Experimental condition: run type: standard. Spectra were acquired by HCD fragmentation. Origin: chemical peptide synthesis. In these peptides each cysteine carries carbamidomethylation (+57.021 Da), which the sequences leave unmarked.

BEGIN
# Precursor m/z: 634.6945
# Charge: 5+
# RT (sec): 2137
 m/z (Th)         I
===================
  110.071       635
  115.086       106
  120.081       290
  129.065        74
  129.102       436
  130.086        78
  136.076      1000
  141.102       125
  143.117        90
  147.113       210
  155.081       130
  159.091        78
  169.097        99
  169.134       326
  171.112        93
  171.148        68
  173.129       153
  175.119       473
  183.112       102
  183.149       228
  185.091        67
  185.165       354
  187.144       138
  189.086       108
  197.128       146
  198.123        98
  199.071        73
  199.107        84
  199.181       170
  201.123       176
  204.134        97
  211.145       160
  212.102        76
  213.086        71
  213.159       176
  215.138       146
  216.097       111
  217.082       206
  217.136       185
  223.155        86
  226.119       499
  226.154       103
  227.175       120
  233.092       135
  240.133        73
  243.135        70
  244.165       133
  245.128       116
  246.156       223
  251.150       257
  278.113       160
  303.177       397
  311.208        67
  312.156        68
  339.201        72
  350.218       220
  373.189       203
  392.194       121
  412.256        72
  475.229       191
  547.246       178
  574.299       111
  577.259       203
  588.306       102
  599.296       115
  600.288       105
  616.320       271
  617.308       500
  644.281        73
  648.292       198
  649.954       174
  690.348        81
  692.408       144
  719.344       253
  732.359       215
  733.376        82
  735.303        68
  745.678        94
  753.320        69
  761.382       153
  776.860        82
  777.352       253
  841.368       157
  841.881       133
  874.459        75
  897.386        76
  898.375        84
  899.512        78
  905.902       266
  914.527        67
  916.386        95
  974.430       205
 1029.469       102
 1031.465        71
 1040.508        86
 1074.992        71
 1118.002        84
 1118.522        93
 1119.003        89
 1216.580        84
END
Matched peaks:
y1 +R	175.119
y11++	719.344
y12++ +D	776.860
y14++ +EE	905.902
y15++ +H	974.430
y15+++	649.954
y18++ +SSL	1118.002
y18+++	745.678
b2 +YN	278.113
b19++	1119.003
y14-NH3++	897.386
imm H	110.071
imm F	120.081
imm Y	136.076
Sequence: YNNTISELSSLHEEDSNFRQSFHQMR
Probability correct: 90%
Elemental formula: C134H201N41O47S | Theoretical neutral mass: 3168.4319 Da | Error: +1.3 ppm | Explained intensity: 24% | Precursor neutral mass: 3168.436 Da | Residues the ladder does not order: Y1-N2, N3-L8, S9-L11, S16-R19, Q20-M25